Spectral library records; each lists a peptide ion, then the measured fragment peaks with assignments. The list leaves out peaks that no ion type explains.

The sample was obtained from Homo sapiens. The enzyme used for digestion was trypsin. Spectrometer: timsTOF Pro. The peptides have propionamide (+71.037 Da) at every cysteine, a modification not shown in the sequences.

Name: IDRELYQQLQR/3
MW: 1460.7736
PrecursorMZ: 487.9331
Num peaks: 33
272.137 31 internal-DR
286.151 119 y2-NH3
303.176 108 y2
336.693 29 y5++
370.210 28 internal-QQL
385.218 93 b3
395.708 28 b6++
399.236 93 y3-NH3
401.177 74 internal-DRE
416.264 479 y3
486.267 216 a4
497.237 73 b4-NH3
514.262 465 b4
523.773 29 b8++
526.307 64 y4-H2O
527.296 280 y4-NH3
544.321 767 y4
599.353 437 a5
608.834 51 y9-NH3++
609.336 86 b5-H2O
617.338 79 y9++
627.347 999 b5
655.351 451 y5-NH3
666.341 260 y10-NH3++
672.379 476 y5
674.859 114 y10++
762.412 297 a6
790.407 588 b6
818.411 58 y6-NH3
835.442 46 y6
890.470 38 a7
918.466 145 b7
948.528 35 y7
Reliability: 99%

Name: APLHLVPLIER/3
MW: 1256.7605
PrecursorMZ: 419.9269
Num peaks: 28
223.157 38 internal-LH-CO
243.133 23 internal-IE
251.152 60 internal-LH
282.184 12 b3
287.138 63 y2-NH3
314.196 52 y5++
324.231 25 internal-PLI
348.204 179 internal-PLH
400.219 79 y3-NH3
401.233 15 b4-H2O
417.246 393 y3
453.272 17 internal-PLIE
461.291 158 internal-PLHL
488.804 21 y8++
504.330 162 a5
513.304 30 y4-NH3
530.332 489 y4
532.331 295 b5
560.360 93 internal-PLHLV
603.398 37 a6
610.361 135 y5-NH3
627.383 999 y5
631.394 177 b6
709.422 14 y6-NH3
726.451 204 y6
839.532 143 y7
841.532 13 b8
976.596 25 y8
Reliability: 99%

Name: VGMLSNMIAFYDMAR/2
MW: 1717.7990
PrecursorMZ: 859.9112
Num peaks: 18
288.139 71 b3
377.194 92 y3
401.220 108 b4
470.247 136 b5-H2O
492.221 117 y4
584.288 165 b6-H2O
602.293 75 b6
655.284 443 y5
716.311 253 b7-NH3
733.338 169 b7
802.345 695 y6
846.416 71 b8
851.390 85 parent-NH3++
873.392 999 y7
986.474 545 y8
1117.519 240 y9
1231.561 277 y10
1318.591 313 y11
Reliability: 99%

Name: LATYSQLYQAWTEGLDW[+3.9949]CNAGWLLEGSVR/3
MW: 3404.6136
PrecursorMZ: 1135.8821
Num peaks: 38
274.186 78 y2
286.175 81 b3
418.243 960 y4
476.213 109 internal-GLDW[+3.9949]
518.263 145 b5-H2O
547.285 999 y5
646.323 70 b6-H2O
660.368 866 y6
664.334 208 b6
688.356 66 y12++
759.404 259 b7-H2O
760.391 138 b7-NH3
773.449 819 y7
777.415 336 b7
783.381 248 y13++
922.464 151 b8-H2O
925.946 102 y16++
926.448 168 y16++ 13C
926.956 227 y16++ 13C2
940.481 651 b8
959.523 114 y8
990.471 85 y17++
1016.552 468 y9
1040.996 361 y18++
1050.526 87 b9-H2O
1068.543 307 b9
1125.530 149 y19-NH3++
1130.211 161 parent-NH3+++
1134.028 331 y19++
1139.574 380 b10
1161.037 78 y20-NH3++
1169.556 141 y20++
1306.595 70 y22-NH3++
1315.113 76 y22++
1315.604 184 y22++ 13C
1325.650 235 b11
1371.668 81 y23++
1555.750 119 b13
Reliability: 85%